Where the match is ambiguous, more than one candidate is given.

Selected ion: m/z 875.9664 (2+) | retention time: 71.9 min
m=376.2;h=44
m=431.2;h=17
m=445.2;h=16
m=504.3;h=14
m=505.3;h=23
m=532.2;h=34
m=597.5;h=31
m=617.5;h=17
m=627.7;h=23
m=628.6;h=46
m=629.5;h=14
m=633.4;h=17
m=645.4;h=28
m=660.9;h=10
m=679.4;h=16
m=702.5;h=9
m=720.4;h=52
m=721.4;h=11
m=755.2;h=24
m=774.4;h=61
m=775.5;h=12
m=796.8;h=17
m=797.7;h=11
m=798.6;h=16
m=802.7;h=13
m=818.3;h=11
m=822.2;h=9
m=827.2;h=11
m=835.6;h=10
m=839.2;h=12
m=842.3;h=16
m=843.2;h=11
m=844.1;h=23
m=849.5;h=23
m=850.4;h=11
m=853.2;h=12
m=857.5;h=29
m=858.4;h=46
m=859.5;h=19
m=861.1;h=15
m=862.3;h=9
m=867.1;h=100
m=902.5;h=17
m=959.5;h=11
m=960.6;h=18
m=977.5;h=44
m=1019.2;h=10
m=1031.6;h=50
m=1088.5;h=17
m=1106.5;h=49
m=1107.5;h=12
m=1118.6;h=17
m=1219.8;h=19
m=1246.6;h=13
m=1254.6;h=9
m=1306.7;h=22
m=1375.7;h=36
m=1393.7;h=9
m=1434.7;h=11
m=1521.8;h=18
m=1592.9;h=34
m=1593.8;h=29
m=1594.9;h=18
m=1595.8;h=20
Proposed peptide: [TMT6plex]-SQSIEQESQEK[TMT6plex], 0.99
Elemental formula: C67[13C]8H125N17[15N]2O28 | Matched intensity: 55% | Cleavages seen: 10 of 10 | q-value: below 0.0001 | From protein: Pre-mRNA-splicing factor 38B (PRPF38B, Q5VTL8)
Peak annotations: 376.2 is y1; 505.3 is y2; 633.4 is y3; 720.4 is y4; 849.5 is y5; 977.5 is y6; 1106.5 is y7; 1219.8 is y8; 1306.7 is y9; 1434.7 is y10; 445.2 is b2; 532.2 is b3; 645.4 is b4; 774.4 is b5; 902.5 is b6; 1031.6 is b7; 1118.6 is b8; 1246.6 is b9; 1375.7 is b10; 702.5 is y4-H2O; 959.5 is y6-H2O; 1088.5 is y7-H2O; 504.3 is a3; 617.5 is a4; 867.1 is prec-H2O^2; 721.4 is y4+i; 775.5 is b5+i; 850.4 is y5+i; 1107.5 is y7+i

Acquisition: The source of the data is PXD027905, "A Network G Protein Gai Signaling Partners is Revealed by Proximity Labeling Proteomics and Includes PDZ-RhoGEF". Organism: Homo sapiens. The digesting enzyme was trypsin. Mass spectrometer: Orbitrap Fusion. Fragmentation method: CID. Fragment masses are of low resolution, good to about 0.5 m/z.